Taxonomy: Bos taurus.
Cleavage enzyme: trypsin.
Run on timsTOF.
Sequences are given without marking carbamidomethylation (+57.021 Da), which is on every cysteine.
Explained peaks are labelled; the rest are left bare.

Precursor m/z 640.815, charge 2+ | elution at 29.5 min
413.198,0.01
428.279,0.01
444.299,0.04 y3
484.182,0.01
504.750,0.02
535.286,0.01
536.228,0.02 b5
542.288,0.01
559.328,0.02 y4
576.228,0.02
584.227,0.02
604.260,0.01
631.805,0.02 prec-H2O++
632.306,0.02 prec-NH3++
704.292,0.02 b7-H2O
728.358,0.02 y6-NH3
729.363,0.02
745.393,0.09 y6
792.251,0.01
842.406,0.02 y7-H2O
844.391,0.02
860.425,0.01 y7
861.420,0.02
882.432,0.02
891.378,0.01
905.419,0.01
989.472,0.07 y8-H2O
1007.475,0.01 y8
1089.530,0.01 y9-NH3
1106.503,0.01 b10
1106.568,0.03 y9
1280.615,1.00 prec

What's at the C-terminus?
The residue is arginine (R).

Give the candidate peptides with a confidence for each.
SSVFDGEDLRR, near certain, 99%

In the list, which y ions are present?
y3, y4, y6, y7, y8 and y9.

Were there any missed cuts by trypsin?
1 missed: after R10.

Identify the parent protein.
NACHT domain-containing protein (LOC100301263, G3N2C1), residues 334 to 344 (shared; other genes: 1).

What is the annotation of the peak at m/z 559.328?
The identity of the m/z 559.328 peak is y4: the last 4 residues (DLRR), charge 1+.